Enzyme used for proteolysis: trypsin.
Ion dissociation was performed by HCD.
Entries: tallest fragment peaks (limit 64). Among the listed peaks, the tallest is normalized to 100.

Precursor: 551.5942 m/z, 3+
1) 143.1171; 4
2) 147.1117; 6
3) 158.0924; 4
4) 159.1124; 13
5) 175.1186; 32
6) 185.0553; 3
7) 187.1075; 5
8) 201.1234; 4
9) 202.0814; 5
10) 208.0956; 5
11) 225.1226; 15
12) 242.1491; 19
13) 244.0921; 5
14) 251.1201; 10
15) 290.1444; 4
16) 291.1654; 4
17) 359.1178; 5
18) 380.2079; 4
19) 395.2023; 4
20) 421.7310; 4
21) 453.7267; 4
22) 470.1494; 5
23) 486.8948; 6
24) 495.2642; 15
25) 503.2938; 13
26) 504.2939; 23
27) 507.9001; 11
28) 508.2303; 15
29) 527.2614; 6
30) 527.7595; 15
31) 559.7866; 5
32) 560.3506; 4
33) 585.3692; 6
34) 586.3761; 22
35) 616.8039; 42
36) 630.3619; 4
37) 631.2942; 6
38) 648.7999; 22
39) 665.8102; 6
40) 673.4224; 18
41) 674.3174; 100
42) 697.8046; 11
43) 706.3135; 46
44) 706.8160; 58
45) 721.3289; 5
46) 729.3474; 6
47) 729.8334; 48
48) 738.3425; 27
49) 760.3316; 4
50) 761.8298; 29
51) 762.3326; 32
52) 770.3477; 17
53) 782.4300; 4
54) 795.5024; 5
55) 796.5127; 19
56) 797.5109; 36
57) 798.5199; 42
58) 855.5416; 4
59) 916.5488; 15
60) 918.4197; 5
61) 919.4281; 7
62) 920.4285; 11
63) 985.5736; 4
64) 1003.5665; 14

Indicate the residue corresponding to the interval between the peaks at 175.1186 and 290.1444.
Gap: 115.0258 | Match: aspartate (D) | Residue mass: 115.0269

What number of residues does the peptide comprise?
Length: 13 residues.

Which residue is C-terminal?
Arginine, R.

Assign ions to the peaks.
y11-CH4SO++ 674.3174; y11++ 13C 706.8160; y11++ 706.3135; y10-CH4SO++ 616.8039; y1 175.1186; y12-NH3++ 13C 762.3326; y12-NH3++ 761.8298; y12-CH4SO++ 738.3425; y10++ 648.7999; b2 242.1491; y12++ 770.3477; b2-NH3 225.1226; y11-NH3++ 697.8046; y8++ 527.2614; int(DNE) 359.1178; y5 630.3619; y6++ 380.2079; y2 290.1444; y7++ 453.7267; y1-NH3 158.0924

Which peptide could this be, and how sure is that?
LQDNEFM[Oxidation]EALRDR
Posterior probability: 99%